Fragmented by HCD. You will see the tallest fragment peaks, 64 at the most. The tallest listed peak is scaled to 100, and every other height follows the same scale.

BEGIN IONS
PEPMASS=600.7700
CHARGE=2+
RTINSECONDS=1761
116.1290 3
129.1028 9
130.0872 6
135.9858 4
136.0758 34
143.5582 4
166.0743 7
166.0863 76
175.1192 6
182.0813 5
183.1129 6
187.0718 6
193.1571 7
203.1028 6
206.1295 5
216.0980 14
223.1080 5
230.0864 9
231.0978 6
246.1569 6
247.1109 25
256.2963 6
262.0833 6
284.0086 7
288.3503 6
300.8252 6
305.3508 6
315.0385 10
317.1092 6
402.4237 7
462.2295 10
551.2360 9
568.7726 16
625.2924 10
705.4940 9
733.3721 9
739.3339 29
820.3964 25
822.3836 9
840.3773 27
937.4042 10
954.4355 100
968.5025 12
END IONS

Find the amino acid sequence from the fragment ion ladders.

From precursor m/z 600.7700 and charge 2+, the neutral mass comes to 1199.525 Da.

Series: y; read from: C-terminus; start: water plus a proton (19.018):
y1 175.1192: +156.1014 = R
y2 246.1569: +71.0377 = A
y4 462.2295: +216.0726 = a gap that may be D + T, or E + S (this step gives no order)
y5 625.2924: +163.0629 = Y
y6 739.3339: +114.0415 = N
y7 840.3773: +101.0434 = T
y8 954.4355: +114.0582 = N
MH+ minus the last y ion: 246.10 = a gap that may be M(+15.99) + V (this step gives no order)

So far the sequence reads {246.10}NTNY{216.0726}AR, with masses in place of the unread parts.

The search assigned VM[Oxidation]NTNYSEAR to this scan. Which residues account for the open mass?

246.10 = VM[Oxidation] (calculated 246.104)
216.0726 = SE (calculated 216.075)
Its calculated mass is 1199.524 Da, and the precursor gives 1199.525.

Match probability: 99%
Marked peaks:
mz,ion
175.1192,y1
246.1569,y2
462.2295,y4
625.2924,y5
739.3339,y6
840.3773,y7
954.4355,y8
551.2360,y9(2+)
247.1109,b2
822.3836,y7-18
937.4042,y8-17
183.1129,b2-64
568.7726,prec-64(2+)
216.0980,internal-NT
262.0833,internal-M[Oxidation]N
136.0758,Imm-Y